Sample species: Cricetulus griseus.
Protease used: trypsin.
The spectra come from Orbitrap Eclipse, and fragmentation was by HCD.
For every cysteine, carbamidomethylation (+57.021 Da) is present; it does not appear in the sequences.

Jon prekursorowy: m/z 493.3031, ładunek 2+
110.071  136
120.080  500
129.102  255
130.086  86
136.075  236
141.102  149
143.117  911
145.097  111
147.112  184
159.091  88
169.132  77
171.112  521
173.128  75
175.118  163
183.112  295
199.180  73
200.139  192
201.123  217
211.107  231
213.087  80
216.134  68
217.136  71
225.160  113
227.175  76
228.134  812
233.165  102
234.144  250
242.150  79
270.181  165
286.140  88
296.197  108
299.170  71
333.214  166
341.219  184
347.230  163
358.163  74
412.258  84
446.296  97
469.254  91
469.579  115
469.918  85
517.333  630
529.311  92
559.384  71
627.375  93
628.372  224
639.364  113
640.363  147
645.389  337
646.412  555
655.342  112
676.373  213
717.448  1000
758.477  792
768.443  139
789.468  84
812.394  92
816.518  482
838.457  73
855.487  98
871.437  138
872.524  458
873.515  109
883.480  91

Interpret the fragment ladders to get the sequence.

A neutral mass of 984.592 Da follows from the precursor at m/z 493.3031 with charge 2+.

y series, read from the C-terminus, starting from water plus a proton (19.018):
y1 147.112: +128.094 = K
y2 234.144: +87.032 = S
y3 347.230: +113.086 = L/I
y5 517.333: +170.103 = perhaps A + V, or G + L/I (order unknown)
y6 645.389: +128.056 = Q
y7 758.477: +113.088 = L/I
y8 872.524: +114.047 = N
The gap from the last y ion to the whole peptide (MH+) is 113.07, which corresponds to L/I

The b-ion series, read from the N-terminus, with a start of 1.007 (one proton):
b2 228.134: +227.127 = perhaps A + R, or L/I + N, or Q + V (order unknown)
b3 341.219: +113.085 = L/I

Partial sequence: LNLQ[170.103 Da]LSK. I and L are not distinguished.

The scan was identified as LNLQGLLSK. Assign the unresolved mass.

170.103 = GL (calculated 170.106)
The whole peptide comes to 984.597 Da, against 984.592 measured.

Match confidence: confident, 99%
Identified fragments:
129.102	y1-H2O
130.086	y1-NH3
147.112	y1
200.139	a2
211.107	b2-NH3
216.134	y2-H2O
228.134	b2
234.144	y2
299.170	internal LQG
341.219	b3
347.230	y3
412.258	internal LQGL
517.333	y5
627.375	y6-H2O
645.389	y6
758.477	y7
855.487	y8-NH3
872.524	y8
Apparently also in the isolation window: GLVASLISVK [z=2] - b2 171.112, b3 270.181, y3 333.214, y4 446.296, y5 559.384, y6 646.412, y7 717.448, y8 816.518